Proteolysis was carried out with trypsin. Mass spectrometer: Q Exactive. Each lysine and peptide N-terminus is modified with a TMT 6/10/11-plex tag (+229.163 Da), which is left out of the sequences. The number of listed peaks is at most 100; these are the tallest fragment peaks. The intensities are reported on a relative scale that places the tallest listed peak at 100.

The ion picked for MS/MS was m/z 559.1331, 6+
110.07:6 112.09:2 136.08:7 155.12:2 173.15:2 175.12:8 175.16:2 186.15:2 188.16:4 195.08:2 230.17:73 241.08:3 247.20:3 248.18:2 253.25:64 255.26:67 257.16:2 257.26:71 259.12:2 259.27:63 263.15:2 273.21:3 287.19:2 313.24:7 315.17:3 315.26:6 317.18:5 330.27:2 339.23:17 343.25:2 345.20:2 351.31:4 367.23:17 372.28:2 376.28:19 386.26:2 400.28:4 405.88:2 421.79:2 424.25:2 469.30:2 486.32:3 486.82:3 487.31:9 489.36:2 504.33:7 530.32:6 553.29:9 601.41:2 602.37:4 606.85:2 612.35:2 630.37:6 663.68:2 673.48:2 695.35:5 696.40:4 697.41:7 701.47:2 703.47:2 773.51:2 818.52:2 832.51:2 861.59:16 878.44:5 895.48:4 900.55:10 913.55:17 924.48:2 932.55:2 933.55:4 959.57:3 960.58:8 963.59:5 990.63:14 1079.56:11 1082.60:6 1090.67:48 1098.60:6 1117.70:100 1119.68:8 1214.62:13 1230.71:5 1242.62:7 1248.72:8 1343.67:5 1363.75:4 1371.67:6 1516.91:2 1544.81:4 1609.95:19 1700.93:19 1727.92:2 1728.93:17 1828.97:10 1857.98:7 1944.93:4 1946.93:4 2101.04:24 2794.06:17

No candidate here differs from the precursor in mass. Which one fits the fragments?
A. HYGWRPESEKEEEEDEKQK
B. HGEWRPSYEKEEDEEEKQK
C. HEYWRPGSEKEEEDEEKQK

The answer is B, HGEWRPSYEKEEDEEEKQK.

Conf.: high
Fragment matches: {"230.17": "whole tag", "376.28": "y1", "1700.93": "a10", "367.23": "b1", "339.23": "a1", "1728.93": "b10", "861.59": "y3", "990.63": "y4", "1214.62": "a8", "1079.56": "b7", "487.31": "y2-NH3", "553.29": "b3", "1248.72": "y6", "1119.68": "y5", "136.08": "immonium Y", "1242.62": "b8", "1857.98": "b11", "504.33": "y2", "1371.67": "b9", "110.07": "immonium H", "1230.71": "y6-H2O", "878.44": "b5-NH3", "1343.67": "a9", "1363.75": "y7", "895.48": "b5", "486.82": "y4-H2O 2+", "486.32": "y2-H2O", "424.25": "b2", "112.09": "immonium R-NH3"}